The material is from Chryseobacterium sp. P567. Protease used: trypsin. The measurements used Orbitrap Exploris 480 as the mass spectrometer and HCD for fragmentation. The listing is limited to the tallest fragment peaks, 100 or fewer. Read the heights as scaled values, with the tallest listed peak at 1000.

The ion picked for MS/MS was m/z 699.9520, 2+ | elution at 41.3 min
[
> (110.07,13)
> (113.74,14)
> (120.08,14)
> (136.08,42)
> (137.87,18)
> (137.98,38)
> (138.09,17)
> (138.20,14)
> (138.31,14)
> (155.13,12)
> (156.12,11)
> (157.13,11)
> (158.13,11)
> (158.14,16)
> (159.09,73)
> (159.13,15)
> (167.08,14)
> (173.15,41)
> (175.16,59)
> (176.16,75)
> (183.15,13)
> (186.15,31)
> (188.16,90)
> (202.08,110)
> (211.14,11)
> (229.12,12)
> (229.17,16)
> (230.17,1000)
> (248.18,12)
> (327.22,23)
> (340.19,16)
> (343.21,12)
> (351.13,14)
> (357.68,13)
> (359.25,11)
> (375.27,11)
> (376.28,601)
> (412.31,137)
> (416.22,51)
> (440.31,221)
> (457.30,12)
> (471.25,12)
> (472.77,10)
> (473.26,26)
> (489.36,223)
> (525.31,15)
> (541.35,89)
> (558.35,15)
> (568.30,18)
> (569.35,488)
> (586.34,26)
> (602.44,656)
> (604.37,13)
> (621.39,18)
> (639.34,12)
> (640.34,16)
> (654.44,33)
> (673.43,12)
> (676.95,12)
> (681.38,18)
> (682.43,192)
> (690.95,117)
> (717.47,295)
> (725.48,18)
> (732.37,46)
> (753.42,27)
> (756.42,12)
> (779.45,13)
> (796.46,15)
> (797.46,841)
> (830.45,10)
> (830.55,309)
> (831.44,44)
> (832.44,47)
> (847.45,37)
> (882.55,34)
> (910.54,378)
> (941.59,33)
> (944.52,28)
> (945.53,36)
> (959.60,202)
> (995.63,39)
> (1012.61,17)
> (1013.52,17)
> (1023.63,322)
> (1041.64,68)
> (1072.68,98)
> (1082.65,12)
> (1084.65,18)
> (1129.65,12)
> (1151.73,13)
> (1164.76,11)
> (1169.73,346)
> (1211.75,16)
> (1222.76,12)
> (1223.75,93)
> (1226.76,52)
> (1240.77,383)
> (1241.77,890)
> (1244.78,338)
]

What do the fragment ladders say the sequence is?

A precursor at m/z 699.9520 with charge 2+ means a neutral mass of 1397.889 Da.

y ions in order from the C-terminus, measured from water plus a proton (19.018):
y1 376.28: +357.26 = K(+229.16)
y2 489.36: +113.08 = L/I
y3 602.44: +113.08 = L/I
y4 717.47: +115.03 = D
y5 830.55: +113.08 = L/I
y6 959.60: +129.05 = E
y7 1072.68: +113.08 = L/I
From the last y ion up to MH+: 326.22 = P with the terminal +229.16

b fragments, read from the N-terminus, starting with one proton (1.007):
b1 327.22: +326.21 = P with the terminal +229.16
b2 440.31: +113.09 = L/I
b3 569.35: +129.04 = E
b4 682.43: +113.08 = L/I
b5 797.46: +115.03 = D
b6 910.54: +113.08 = L/I
b7 1023.63: +113.09 = L/I
Last b ion to whole peptide (MH+, less water): 357.26 = K(+229.16)

Assigned peptide [+229.1629]-PLELDLIK[+229.1629], theoretical mass 1397.890 Da. The masses do not tell L from I, so that choice is not read from the ladders.

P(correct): 99%
Matched peaks: whole tag at 230.17, b5 at 797.46, y3 at 602.44, y1 at 376.28, b3 at 569.35, b6 at 910.54, b7 at 1023.63, y5 at 830.55, y4 at 717.47, y2 at 489.36, b2 at 440.31, y6 at 959.60, b4 at 682.43, a2 at 412.31, prec-H2O²⁺ at 690.95, y7 at 1072.68, a3 at 541.35, a7 at 995.63, a6 at 882.55, a4 at 654.44, y6-H2O at 941.59, b1 at 327.22, b5-H2O at 779.45, LD internal at 229.12, LELD internal at 471.25, y1-NH3 at 359.25